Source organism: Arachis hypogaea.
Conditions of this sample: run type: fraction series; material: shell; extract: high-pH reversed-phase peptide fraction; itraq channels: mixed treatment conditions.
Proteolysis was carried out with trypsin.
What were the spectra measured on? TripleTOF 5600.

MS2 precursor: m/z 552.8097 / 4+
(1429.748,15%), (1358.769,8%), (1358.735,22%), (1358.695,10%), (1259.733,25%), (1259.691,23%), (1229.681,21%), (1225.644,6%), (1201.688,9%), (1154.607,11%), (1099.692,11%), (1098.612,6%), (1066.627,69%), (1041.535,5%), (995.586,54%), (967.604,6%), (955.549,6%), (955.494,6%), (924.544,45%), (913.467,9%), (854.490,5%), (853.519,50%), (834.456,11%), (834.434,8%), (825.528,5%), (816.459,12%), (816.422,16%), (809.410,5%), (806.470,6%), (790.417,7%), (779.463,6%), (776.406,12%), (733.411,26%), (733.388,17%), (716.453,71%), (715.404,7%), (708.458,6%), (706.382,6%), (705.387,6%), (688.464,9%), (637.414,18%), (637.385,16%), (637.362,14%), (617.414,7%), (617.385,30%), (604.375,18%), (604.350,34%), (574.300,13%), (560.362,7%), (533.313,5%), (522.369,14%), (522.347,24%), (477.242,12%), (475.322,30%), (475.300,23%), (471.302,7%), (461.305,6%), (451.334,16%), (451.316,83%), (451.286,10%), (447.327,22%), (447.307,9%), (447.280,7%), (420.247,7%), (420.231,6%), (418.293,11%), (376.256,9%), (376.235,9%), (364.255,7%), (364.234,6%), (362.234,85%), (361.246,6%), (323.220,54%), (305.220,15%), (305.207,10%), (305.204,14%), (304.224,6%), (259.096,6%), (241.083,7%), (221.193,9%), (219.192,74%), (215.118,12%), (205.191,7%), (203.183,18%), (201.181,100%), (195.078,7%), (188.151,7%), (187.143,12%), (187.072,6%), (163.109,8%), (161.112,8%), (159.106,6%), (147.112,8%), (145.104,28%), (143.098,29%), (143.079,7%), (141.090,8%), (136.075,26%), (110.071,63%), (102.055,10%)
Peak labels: {"y1": 451.316, "y2": 522.347, "y3": 637.385, "y5": 779.463, "b1": 376.256, "b2": 447.280, "b3": 560.362, "b4": 617.385, "b5": 716.453, "b6": 853.519, "b7": 924.544, "b8": 995.586, "b9": 1066.627, "b10": 1229.681, "b11": 1358.735, "b12": 1429.748, "b12^2": 715.404, "y14-17^2": 816.422, "b12-18^2": 706.382, "a5": 688.464, "a10": 1201.688, "imm. E": 102.055, "imm. H": 110.071, "imm. Y": 136.075}
Peptide matches:
1. (itraq8)-AALGVHAAAYEAAADAK(itraq8)	0.99
Chemical formula: C84[13C]14H158N26[15N]2O29 | Theoretical neutral mass: 2207.2160 Da | Error: -2.8 ppm | Observed mass: 2207.210 Da